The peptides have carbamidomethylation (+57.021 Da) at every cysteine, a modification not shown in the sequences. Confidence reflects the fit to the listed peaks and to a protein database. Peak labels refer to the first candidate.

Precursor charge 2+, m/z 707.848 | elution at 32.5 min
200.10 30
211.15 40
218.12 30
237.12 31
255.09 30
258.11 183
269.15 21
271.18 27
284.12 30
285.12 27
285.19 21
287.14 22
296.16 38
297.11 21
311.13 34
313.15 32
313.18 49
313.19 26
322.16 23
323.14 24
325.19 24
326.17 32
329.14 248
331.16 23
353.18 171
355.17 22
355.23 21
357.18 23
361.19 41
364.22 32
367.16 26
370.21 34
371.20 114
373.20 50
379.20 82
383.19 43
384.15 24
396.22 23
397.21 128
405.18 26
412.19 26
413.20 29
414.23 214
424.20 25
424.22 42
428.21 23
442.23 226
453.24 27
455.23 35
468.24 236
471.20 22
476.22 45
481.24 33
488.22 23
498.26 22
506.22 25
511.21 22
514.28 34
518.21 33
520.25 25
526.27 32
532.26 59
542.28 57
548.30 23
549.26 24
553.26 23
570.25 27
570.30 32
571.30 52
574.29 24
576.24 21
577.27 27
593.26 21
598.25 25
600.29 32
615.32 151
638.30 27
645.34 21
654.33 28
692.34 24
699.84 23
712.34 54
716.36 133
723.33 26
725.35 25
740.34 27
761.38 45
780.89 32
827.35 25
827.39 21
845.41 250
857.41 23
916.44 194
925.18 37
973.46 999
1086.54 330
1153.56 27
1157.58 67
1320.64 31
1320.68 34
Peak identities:
258.11 → b3
311.13 → b4-H2O
313.19 → internal-ALGA
329.14 → b4
379.20 → y3-H2O
397.21 → y3
414.23 → a5
424.22 → b5-H2O
442.23 → b5
468.24 → y4
481.24 → b6-H2O
570.30 → b7
615.32 → y5
716.36 → y6
827.39 → y7-H2O
845.41 → y7
916.44 → y8
973.46 → y9
1086.54 → y10
1157.58 → y11
Assignment: GAEALGAETFAYSK, confident, 99%
Formula: C63H95N15O22
Monoisotopic mass: 1413.6776 Da
Protein: PHB granule-associated protein, phasin2 (CCNA_02242, A0A0H3CBK2)
Taxon: Caulobacter vibrioides
Observed mass: 1413.681 Da

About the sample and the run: This sample is of Caulobacter vibrioides NA1000 origin. Sample details: strain: NA1000; material: whole cells. Proteolytic enzyme: trypsin. Source instrument: timsTOF Pro.